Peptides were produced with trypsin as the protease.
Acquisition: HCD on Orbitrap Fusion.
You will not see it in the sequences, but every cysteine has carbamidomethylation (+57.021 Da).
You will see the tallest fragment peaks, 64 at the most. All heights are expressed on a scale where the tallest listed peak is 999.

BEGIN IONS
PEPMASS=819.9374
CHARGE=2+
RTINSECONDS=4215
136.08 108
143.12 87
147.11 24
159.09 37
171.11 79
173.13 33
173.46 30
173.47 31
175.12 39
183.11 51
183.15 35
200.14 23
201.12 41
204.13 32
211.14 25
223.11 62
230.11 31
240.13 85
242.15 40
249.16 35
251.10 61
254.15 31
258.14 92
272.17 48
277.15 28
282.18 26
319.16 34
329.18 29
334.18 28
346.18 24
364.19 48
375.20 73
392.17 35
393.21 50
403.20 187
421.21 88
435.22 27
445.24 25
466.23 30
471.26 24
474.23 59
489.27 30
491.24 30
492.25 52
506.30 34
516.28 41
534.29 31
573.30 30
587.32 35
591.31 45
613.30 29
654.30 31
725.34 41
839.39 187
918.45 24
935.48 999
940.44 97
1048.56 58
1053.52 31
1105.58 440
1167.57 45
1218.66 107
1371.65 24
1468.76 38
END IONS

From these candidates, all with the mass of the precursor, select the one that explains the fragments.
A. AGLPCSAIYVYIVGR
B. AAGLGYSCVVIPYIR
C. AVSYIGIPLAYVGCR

Best fit: C
Matched b and y ion counts: 2 for A, 1 for B and 15 for C.

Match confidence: secure
Peak assignments:
136.08: Y immonium
143.12: a2
171.11: b2
175.12: y1
183.15: internal-IP-CO
211.14: internal-IP
223.11: internal-SY-CO
240.13: b3-H2O
249.16: internal-YI-CO
251.10: internal-SY
258.14: b3
277.15: internal-YI
282.18: internal-PLA
334.18: internal-YIG
346.18: internal-SYI-H2O
364.19: internal-SYI
392.17: y3
393.21: a4
403.20: b4-H2O
421.21: b4
445.24: internal-PLAY
491.24: y4
506.30: a5
516.28: b5-H2O
534.29: b5
573.30: b6-H2O
591.31: b6
654.30: y5
725.34: y6
918.45: y8-NH3
935.48: y8
1048.56: y9
1105.58: y10
1218.66: y11
1468.76: y13